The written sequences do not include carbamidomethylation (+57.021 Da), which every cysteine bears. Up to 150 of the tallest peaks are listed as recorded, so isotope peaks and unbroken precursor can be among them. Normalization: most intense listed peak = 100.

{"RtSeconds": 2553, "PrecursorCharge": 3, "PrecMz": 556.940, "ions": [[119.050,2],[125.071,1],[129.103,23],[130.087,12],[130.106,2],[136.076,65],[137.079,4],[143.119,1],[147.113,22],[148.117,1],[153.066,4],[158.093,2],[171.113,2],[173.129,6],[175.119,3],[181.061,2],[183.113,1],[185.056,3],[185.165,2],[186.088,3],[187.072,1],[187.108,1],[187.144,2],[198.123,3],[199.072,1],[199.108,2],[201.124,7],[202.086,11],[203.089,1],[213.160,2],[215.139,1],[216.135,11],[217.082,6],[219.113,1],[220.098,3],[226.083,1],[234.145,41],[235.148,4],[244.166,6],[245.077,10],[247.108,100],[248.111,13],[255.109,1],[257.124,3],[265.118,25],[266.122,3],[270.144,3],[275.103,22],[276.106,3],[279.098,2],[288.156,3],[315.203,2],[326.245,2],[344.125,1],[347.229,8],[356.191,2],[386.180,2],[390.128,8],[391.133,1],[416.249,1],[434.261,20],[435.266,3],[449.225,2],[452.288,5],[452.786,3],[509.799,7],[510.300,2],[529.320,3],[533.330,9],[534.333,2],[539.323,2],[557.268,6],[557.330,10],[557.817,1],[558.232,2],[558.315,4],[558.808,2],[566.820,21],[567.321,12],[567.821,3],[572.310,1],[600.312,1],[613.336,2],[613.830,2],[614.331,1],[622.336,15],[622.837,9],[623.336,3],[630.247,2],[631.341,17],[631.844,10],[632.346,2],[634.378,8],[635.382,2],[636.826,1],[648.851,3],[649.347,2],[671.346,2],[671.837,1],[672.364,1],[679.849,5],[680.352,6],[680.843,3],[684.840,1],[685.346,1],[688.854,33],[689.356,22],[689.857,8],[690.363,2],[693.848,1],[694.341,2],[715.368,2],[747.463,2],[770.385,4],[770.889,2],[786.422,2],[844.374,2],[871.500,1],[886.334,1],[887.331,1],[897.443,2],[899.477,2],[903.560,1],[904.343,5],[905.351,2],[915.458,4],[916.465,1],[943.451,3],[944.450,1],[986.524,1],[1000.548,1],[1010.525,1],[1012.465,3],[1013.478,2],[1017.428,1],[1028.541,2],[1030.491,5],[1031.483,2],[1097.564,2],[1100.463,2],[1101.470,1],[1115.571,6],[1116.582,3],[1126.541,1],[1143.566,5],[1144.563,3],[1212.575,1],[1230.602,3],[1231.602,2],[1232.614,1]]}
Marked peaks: {"147.113": "y1 +K", "234.145": "y2 +S", "347.229": "y3 +L", "434.261": "y4 +S", "533.330": "y5 +V", "634.378": "y6 +T", "747.463": "y7 +L", "903.560": "y8 +R", "452.288": "y8++", "509.799": "y9++ +D", "566.820": "y10++ +N", "631.341": "y11++ +E", "688.854": "y12++ +D", "770.385": "y13++ +Y", "129.103": "y1-H2O", "130.087": "y1-NH3", "216.135": "y2-H2O", "416.249": "y4-H2O", "622.336": "y11-H2O++", "679.849": "y12-H2O++", "275.103": "b2-H2O", "390.128": "b3-H2O", "904.343": "b7-H2O", "1017.428": "b8-H2O", "265.118": "a2", "173.129": "internal TV-CO", "183.113": "internal TV-H2O", "187.108": "internal VS", "187.144": "internal LT-CO", "201.124": "internal TV", "215.139": "internal LT", "217.082": "internal DE-CO", "245.077": "internal DE", "270.144": "internal TVS-H2O", "279.098": "internal YD", "288.156": "internal TVS", "386.180": "internal NDR", "136.076": "imm. Y", "130.106": "y1-H2O isotope", "137.079": "imm. Y isotope", "148.117": "y1 isotope", "235.148": "y2 isotope", "266.122": "a2 isotope", "276.106": "b2-H2O isotope", "391.133": "b3-H2O isotope", "435.266": "y4 isotope", "452.786": "y8++ isotope", "510.300": "y9++ isotope", "534.333": "y5 isotope", "567.321": "y10++ isotope", "567.821": "y10++ 2nd isotope", "622.837": "y11-H2O++ isotope", "623.336": "y11-H2O++ 2nd isotope", "631.844": "y11++ isotope", "632.346": "y11++ 2nd isotope", "635.382": "y6 isotope", "680.352": "y12-H2O++ isotope", "689.356": "y12++ isotope", "689.857": "y12++ 2nd isotope", "690.363": "y12++ 3rd isotope", "770.889": "y13++ isotope", "905.351": "b7-H2O isotope"}
Interpretation: EYDENDRLTVSLSK
Est. probability: 0.99
Competing matches: none in contention
Formula: C70H113N19O28; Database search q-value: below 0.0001; From protein: Biotin carboxyl carrier protein of acetyl-CoA carboxylase (Pden_1272, A1B1I3); Residues: 42-55; Organism: Paracoccus denitrificans; Order not fixed by the main ion series: none

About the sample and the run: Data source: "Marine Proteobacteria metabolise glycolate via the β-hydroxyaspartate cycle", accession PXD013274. The sample was sourced from Paracoccus denitrificans PD1222. Conditions of this sample: strain: PD1222; material: cells; time: mid-exponential phase; extract: SDS lysate, tryptic peptides (SP3). Peptides were generated by digestion with trypsin. Instrument used: Q Exactive.